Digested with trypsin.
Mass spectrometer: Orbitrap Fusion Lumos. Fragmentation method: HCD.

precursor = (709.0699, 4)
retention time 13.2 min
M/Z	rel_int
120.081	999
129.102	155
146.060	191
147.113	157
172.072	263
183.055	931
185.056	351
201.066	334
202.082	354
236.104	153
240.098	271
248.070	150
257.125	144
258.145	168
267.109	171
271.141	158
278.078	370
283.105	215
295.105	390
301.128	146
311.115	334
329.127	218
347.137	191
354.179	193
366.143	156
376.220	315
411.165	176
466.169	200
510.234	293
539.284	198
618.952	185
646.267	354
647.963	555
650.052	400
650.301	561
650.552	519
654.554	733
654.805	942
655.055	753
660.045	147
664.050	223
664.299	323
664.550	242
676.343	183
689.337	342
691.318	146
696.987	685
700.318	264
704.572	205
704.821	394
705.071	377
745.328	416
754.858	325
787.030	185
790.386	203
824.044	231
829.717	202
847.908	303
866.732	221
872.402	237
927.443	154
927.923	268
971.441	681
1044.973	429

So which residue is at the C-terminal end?
Residue: lysine (K).

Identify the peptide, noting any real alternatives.
W[+31.9898]QQGNVFSC[+57.0215]SVMHEALHNHYTQK
ID confidence: strong, 90%

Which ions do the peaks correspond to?
* 147.113 = y1
* 376.220 = y3
* 539.284 = y4
* 676.343 = y5
* 790.386 = y6
* 927.443 = y7
* 689.337 = y11^2+
* 754.858 = y12^2+
* 847.908 = y14^2+
* 927.923 = y15^2+
* 618.952 = y15^3+
* 971.441 = y16^2+
* 647.963 = y16^3+
* 1044.973 = y17^2+
* 696.987 = y17^3+
* 787.030 = y20^3+
* 829.717 = y21^3+
* 872.402 = y22^3+
* 654.554 = y22^4+
* 347.137 = b2
* 745.328 = b6
* 129.102 = y1-H2O
* 258.145 = y2-NH3
* 329.127 = b2-H2O
* 704.572 = prec-H2O^4+
* 704.821 = prec-NH3^4+
* 172.072 = int. GN
* 248.070 = int. SC[+57.0215]
* 257.125 = int. QQ
* 267.109 = int. HE
* 271.141 = int. GNV
* 301.128 = int. HY
* 120.081 = imm(F)
* 654.805 = y22^4+ M+1
* 655.055 = y22^4+ M+2
* 705.071 = prec-NH3^4+ M+1